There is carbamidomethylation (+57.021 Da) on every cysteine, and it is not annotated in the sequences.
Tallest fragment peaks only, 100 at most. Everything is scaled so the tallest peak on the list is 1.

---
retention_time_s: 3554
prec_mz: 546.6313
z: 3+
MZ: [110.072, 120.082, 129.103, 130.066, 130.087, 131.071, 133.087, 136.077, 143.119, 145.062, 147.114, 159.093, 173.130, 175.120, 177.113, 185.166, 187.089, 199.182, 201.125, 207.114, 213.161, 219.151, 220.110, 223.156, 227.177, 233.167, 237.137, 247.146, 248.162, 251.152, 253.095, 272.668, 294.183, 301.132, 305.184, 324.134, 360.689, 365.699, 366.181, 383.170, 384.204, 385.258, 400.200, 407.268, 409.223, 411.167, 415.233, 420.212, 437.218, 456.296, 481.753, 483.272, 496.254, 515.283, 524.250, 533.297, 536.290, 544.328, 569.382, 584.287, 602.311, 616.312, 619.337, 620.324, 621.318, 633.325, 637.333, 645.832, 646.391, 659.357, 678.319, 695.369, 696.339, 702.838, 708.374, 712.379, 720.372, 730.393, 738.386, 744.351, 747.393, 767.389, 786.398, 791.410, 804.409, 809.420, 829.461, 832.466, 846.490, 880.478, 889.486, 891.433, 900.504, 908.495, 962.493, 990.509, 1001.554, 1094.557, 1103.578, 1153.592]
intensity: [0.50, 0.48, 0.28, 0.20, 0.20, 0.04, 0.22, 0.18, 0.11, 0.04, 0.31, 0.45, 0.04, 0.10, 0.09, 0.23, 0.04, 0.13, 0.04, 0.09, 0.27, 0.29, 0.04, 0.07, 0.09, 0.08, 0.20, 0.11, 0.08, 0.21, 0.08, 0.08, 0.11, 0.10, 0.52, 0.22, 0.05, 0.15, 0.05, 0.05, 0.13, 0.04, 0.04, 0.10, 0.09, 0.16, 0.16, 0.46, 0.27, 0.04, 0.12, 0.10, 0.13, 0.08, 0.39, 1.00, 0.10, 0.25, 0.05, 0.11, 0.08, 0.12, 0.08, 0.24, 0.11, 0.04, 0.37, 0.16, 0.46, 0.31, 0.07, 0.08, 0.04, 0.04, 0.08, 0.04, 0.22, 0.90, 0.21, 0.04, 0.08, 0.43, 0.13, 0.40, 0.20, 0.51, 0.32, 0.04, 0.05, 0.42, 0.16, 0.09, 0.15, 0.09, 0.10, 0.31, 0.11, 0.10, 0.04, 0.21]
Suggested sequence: SGQ(deam)HLITAVADHLFK (almost certain, 99%)
Molecular formula: C74H116N20O22
Monoisotopic mass: 1636.8573 Da
Bond coverage: 12 of 14
From protein: Alanyl-tRNA editing protein Aarsd1 (AARSD1, Q9BTE6)
Location: 110-124
Taxon: Homo sapiens
Stretches of unproven order: S1-G2, Q3-H4
Marked peaks: {"immonium H": 110.072, "immonium F": 120.082, "y1-H2O": 129.103, "y1-NH3": 130.087, "b2": 145.062, "y1": 147.114, "y4²⁺": 272.668, "y2": 294.183, "int. GQ(deam)H": 324.134, "b7-H2O²⁺": 360.689, "y6²⁺": 365.699, "int. DHL": 366.181, "a4": 383.170, "y3": 407.268, "b4": 411.167, "y7²⁺": 415.233, "int. GQ(deam)HL": 437.218, "b10-NH3²⁺": 481.753, "a5": 496.254, "b5": 524.250, "y4": 544.328, "b12²⁺": 616.312, "b6": 637.333, "y5": 659.357, "y6-H2O": 712.379, "b7-H2O": 720.372, "y6": 730.393, "b7": 738.386, "b8-H2O": 791.410, "b8": 809.420, "y7": 829.461, "y8": 900.504, "b9": 908.495, "b10-NH3": 962.493, "y9": 1001.554, "b11": 1094.557}

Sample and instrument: Organism(s): Homo sapiens. Fragmented by HCD.